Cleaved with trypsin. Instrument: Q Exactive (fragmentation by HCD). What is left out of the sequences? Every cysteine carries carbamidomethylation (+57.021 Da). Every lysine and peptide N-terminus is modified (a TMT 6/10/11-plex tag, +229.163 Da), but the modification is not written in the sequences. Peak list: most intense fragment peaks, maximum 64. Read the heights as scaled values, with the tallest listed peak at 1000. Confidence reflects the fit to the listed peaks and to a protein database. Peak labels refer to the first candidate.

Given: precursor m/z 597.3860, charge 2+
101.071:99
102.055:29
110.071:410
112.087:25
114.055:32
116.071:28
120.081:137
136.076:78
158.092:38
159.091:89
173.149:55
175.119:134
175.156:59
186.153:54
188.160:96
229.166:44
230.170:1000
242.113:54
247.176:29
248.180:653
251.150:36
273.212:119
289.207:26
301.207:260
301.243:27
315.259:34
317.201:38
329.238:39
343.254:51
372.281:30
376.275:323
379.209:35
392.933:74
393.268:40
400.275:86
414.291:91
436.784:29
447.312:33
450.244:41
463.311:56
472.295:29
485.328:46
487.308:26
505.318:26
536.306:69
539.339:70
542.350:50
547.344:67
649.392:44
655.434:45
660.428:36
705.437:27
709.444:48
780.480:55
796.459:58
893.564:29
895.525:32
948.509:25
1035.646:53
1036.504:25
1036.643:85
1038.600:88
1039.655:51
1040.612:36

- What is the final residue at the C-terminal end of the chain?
  K = lysine.

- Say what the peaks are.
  {"376.275": "y1", "539.339": "y2", "709.444": "y4", "780.480": "y5", "893.564": "y6", "301.207": "b1", "414.291": "b2", "485.328": "b3", "542.350": "b4", "655.434": "b5", "273.212": "a1", "136.076": "imm Y", "230.170": "cleaved tag"}

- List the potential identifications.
  ALAGIYK (confidence 99%)

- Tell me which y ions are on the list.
  y1, y2, y4, y5 and y6.

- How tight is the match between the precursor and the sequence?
  From the calculated m/z, 597.3865, an error of -0.9 ppm follows.

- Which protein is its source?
  Proline-rich coiled-coil 1 (PRRC1, I3JZK0), residues 422 to 428.

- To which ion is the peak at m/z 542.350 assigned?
  Ion b4 is the peak at m/z 542.350: the first 4 residues (ALAG), charge 1+.